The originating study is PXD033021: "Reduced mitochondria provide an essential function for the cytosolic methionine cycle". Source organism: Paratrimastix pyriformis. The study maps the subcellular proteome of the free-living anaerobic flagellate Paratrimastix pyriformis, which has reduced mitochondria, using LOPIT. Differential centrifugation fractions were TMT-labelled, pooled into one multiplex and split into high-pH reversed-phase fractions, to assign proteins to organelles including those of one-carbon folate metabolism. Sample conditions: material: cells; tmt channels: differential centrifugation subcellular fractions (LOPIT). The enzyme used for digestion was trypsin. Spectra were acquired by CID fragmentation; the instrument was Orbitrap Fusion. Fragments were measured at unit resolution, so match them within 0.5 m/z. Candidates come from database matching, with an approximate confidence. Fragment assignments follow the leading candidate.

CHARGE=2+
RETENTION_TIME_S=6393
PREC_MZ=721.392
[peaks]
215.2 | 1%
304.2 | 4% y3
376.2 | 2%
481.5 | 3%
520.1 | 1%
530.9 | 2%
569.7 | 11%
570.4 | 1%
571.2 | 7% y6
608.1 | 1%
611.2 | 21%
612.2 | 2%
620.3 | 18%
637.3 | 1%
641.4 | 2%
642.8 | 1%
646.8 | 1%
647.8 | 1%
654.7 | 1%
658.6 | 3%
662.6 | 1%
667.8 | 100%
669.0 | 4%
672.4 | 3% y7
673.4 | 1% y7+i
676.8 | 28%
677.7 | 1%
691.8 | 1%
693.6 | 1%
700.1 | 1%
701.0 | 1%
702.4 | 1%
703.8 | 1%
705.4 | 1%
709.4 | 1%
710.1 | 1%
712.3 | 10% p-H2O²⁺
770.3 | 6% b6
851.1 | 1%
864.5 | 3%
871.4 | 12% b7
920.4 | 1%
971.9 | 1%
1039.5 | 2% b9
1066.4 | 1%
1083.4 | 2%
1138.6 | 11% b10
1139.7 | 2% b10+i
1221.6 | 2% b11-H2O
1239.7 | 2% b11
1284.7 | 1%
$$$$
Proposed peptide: (+229.16)-DGPAAETPAVTLA
Match confidence: 0.99
Not ruled out: none found
PTMs: a TMT 6/10/11-plex tag on the N-terminus
Calculated monoisotopic mass: 1440.7663 Da
Matched intensity: 21%
Cleavages seen: 5 of 12
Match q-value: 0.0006
Protein match: Solute carrier family 40 member (PAPYR_682, A0ABQ8V0S2)
Position in protein: 478-490
Observed mass: 1440.769 Da